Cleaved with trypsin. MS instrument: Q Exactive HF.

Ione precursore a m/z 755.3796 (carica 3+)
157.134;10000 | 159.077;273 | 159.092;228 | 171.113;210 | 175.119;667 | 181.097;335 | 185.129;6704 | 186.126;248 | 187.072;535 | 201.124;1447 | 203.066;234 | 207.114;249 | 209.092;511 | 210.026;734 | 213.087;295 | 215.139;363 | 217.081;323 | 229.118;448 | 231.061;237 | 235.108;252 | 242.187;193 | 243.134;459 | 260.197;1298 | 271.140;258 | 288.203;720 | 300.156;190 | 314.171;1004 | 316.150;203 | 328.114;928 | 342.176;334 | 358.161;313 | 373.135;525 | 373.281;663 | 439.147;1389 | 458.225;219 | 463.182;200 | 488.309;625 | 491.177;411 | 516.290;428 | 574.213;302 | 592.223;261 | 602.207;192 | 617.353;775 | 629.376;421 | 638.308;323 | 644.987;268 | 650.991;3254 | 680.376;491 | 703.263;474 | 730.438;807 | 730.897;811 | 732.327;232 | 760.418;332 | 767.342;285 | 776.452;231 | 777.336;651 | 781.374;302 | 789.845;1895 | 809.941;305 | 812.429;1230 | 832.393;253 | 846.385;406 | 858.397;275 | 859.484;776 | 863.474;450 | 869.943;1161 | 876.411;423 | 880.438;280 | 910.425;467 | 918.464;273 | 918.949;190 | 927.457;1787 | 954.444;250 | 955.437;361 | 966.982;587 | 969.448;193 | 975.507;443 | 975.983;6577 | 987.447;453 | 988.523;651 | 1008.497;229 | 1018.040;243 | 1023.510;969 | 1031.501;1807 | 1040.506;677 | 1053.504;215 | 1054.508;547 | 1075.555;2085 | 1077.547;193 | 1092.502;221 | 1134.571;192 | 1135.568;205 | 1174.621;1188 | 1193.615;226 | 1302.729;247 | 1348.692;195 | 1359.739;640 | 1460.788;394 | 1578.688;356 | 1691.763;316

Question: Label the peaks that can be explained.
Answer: 260.20 = y2 +IK | 373.28 = y3 +I | 488.31 = y4 +D | 617.35 = y5 +E | 730.44 = y6 +I | 859.48 = y7 +E | 988.52 = y8 +E | 1075.56 = y9 +S | 1174.62 = y10 +V | 1302.73 = y11 +K | 1359.74 = y12 +G | 680.38 = y12(2+) | 1460.79 = y13 +T | 730.90 = y13(2+) | 812.43 = y14(2+) +Y | 869.94 = y15(2+) +D | 927.46 = y16(2+) +N[Deamidated] | 975.98 = y17(2+) +P | 650.99 = y17(3+) | 1040.51 = y18(2+) +E | 185.13 = b2 +AI | 314.17 = b3 +E | 242.19 = y2-H2O | 918.95 = y16-NH3(2+) | 966.98 = y17-H2O(2+) | 1031.50 = y18-H2O(2+) | 157.13 = a2 | 159.08 = internal-TG | 186.13 = internal-GK | 201.12 = internal-DI-CO | 203.07 = internal-N[Deamidated]D-CO | 213.09 = internal-PN[Deamidated] | 215.14 = internal-IE-CO | 217.08 = internal-SE | 229.12 = internal-DI | 231.06 = internal-N[Deamidated]D | 243.13 = internal-IE | 316.15 = internal-VSE | 328.11 = internal-PN[Deamidated]D | 358.16 = internal-IED | 491.18 = internal-PN[Deamidated]DY | 592.22 = internal-PN[Deamidated]DYT

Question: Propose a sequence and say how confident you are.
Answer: {"AIEPN[Deamidated]DYTGKVSEEIEDIIK": "99%"}